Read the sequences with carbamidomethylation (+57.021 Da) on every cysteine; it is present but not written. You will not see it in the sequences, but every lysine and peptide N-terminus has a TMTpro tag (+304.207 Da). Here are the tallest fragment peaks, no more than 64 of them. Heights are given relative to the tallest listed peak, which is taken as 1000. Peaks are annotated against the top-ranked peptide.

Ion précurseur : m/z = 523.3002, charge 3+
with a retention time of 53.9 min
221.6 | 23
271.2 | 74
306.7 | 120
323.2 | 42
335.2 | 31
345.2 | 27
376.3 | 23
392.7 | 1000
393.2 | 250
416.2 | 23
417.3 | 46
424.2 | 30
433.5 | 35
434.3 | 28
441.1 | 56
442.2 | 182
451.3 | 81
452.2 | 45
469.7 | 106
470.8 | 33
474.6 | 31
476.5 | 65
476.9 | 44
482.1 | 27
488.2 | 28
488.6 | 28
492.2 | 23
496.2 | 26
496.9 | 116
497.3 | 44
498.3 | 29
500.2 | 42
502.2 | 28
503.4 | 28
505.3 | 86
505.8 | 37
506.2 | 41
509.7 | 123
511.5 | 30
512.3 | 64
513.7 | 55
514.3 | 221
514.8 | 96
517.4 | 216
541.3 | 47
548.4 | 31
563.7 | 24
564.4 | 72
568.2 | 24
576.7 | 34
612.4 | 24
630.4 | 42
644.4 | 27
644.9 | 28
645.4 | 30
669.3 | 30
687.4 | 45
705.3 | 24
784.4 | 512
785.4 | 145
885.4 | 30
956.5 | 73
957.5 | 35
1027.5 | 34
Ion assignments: y3 +GLR = 345.2, y4 +A = 416.2, y6 +LT = 630.4, y7 +G = 687.4, y10 +GDP = 956.5, y11 +A = 1027.5, y11++ = 514.3, b1 +H = 442.2, b2 +V = 541.3, y5-NH3 = 500.2, y11-H2O++ = 505.3, b3++ or y6-H2O++ = 306.7, y8++ or b5++ = 392.7, b7++ or y10-H2O++ = 469.7, y8 or b5 = 784.4, y10 isotope = 957.5
Proposed peptide: HVAGDPGLTAGLR 0.99
Mods: only the fixed ones
Calculated monoisotopic mass: 1566.8803 Da
Intensity explained: 51%
Bonds covered: 7 of 12
Source protein: Bifunctional uridylyltransferase/uridylyl-removing enzyme (glnD, A0A291QGY9)
Residues the ladder does not order: G4-P6, L8-T9, G11-R13

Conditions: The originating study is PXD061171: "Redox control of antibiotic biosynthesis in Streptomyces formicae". In terms of species, the sample is from Streptomyces formicae. Sample details: material: whole-cell biomass; medium: SFM agar; time: 5 days growth. Digestion was done with trypsin. Mass spectrometer: Orbitrap Eclipse. Fragmentation method: CID. MS2 resolution: low (0.5 m/z tolerance).